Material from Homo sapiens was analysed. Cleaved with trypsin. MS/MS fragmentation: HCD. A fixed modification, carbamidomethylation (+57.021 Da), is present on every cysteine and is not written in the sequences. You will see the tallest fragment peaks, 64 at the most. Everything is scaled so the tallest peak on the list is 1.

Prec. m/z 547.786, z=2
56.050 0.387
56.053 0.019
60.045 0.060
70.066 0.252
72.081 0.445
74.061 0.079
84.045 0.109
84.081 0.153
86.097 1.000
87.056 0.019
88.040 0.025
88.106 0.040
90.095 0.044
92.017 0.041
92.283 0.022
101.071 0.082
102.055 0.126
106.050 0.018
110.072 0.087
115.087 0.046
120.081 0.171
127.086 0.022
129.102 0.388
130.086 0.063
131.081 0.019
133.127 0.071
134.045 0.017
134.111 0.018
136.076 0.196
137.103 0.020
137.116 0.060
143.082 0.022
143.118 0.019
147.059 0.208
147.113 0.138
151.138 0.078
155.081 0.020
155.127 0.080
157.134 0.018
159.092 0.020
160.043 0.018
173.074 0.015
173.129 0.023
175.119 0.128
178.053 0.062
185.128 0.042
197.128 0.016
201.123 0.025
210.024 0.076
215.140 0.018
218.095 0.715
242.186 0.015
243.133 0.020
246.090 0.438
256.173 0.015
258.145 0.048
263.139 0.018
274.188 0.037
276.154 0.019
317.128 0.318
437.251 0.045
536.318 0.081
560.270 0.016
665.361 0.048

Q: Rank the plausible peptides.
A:
* [Carbamyl]-MAALEVYVR, probability 99%

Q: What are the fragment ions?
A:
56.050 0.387 ?
56.053 0.019 ?
60.045 0.060 ?
70.066 0.252 ?
72.081 0.445 V immonium
74.061 0.079 ?
84.045 0.109 E-H2O immonium
84.081 0.153 ?
86.097 1.000 L/I immonium
87.056 0.019 ?
88.040 0.025 ?
88.106 0.040 ?
90.095 0.044 ?
92.017 0.041 ?
92.283 0.022 ?
101.071 0.082 ?
102.055 0.126 E immonium
106.050 0.018 ?
110.072 0.087 ?
115.087 0.046 internal-AA-CO
120.081 0.171 ?
127.086 0.022 ?
129.102 0.388 ?
130.086 0.063 ?
131.081 0.019 ?
133.127 0.071 ?
134.045 0.017 ?
134.111 0.018 ?
136.076 0.196 Y immonium
137.103 0.020 ?
137.116 0.060 ?
143.082 0.022 internal-AA
143.118 0.019 ?
147.059 0.208 a1
147.113 0.138 ?
151.138 0.078 ?
155.081 0.020 ?
155.127 0.080 ?
157.134 0.018 internal-AL-CO
159.092 0.020 ?
160.043 0.018 ?
173.074 0.015 ?
173.129 0.023 ?
175.119 0.128 y1
178.053 0.062 ?
185.128 0.042 internal-AL
197.128 0.016 ?
201.123 0.025 ?
210.024 0.076 ?
215.140 0.018 internal-LE-CO
218.095 0.715 a2
242.186 0.015 ?
243.133 0.020 internal-LE
246.090 0.438 b2
256.173 0.015 ?
258.145 0.048 ?
263.139 0.018 internal-VY
274.188 0.037 y2
276.154 0.019 ?
317.128 0.318 b3
437.251 0.045 y3
536.318 0.081 y4
560.270 0.016 ?
665.361 0.048 y5

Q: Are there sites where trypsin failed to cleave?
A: None were missed.